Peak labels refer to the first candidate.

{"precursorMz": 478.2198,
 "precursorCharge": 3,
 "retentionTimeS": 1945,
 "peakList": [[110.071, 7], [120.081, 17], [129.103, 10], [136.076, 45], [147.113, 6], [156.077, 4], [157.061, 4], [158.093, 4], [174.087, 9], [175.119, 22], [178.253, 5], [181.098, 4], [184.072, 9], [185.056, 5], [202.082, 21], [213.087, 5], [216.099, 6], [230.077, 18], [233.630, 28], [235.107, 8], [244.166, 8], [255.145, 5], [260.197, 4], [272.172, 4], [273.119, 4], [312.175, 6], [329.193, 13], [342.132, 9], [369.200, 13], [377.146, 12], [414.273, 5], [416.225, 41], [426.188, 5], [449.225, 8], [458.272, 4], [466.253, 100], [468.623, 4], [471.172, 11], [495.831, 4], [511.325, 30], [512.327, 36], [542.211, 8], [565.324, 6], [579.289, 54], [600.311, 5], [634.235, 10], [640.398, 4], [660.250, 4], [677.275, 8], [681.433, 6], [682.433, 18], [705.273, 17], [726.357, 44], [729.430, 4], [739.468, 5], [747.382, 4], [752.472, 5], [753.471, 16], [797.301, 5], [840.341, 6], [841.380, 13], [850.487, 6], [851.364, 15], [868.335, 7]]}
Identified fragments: 110.07 is imm H | 136.08 is imm Y | 158.09 is y1-NH3 | 175.12 is y1 | 233.63 is y4^2 | 312.18 is y2 | 342.13 is PDE internal | 369.20 is y3 | 449.23 is y4-NH3 | 466.25 is y4 | 471.17 is PDEE internal | 542.21 is b5 | 565.32 is y5 | 634.24 is PDEEY internal | 677.28 is a6 | 705.27 is b6 | 797.30 is PDEEYY internal | 840.34 is a7 | 868.34 is b7
Peptide matches:
1. APDEEYYVPGHR (firm, 99%)
Modified residues: none
Molecular formula: C64H89N17O21
Bond coverage: 7 of 11
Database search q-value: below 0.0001
Source protein: Oxalate oxidoreductase subunit beta (Moth_1591, Q2RI42)
Observed mass: 1431.638 Da
Another precursor seems to contribute: NSAGLPPGLK (2+), giving 147.11 is y1 | 202.08 is b2 | 260.20 is y2 | 273.12 is b3 | 414.27 is y4 | 511.33 is y5 | 681.43 is y7 | 752.47 is y8

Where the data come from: The analysed material came from Moorella thermoacetica ATCC 39073. Sample conditions: strain: ATCC 39073. The digestion used trypsin. Recorded with HCD fragmentation (instrument: Orbitrap Fusion Lumos).